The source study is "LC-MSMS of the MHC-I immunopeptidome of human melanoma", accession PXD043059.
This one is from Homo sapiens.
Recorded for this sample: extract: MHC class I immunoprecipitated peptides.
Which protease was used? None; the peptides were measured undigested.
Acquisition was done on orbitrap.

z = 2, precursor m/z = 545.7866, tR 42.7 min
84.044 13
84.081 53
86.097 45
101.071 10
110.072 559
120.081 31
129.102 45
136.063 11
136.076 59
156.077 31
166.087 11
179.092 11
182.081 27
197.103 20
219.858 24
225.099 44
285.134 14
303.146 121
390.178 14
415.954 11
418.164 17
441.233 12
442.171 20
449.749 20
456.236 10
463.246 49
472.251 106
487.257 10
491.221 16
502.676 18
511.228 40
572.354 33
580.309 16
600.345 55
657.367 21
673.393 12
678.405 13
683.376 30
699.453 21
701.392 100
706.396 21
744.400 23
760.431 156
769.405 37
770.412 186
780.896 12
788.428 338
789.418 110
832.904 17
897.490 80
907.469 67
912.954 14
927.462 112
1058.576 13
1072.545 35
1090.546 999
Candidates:
1) RQTTITSHF, 0.95
Mass error: +1.8 ppm
Bonds covered: 5 of 8
Species: Homo sapiens
Order not fixed by the main ion series: R1-T4
Peaks accounted for: 84.044: immonium Q-NH3 | 86.097: immonium L/I | 101.071: immonium Q | 110.072: immonium H | 120.081: immonium F | 166.087: y_1 | 197.103: int. SH-CO | 225.099: int. SH | 285.134: y_2-H2O | 303.146: y_2 | 390.178: y_3 | 463.246: b_8^2+ | 487.257: b_4 | 491.221: y_4 | 572.354: a_5 | 600.345: b_5 | 683.376: b_6-H2O | 701.392: b_6 | 760.431: a_7 | 770.412: b_7-H2O | 788.428: b_7 | 907.469: b_8-H2O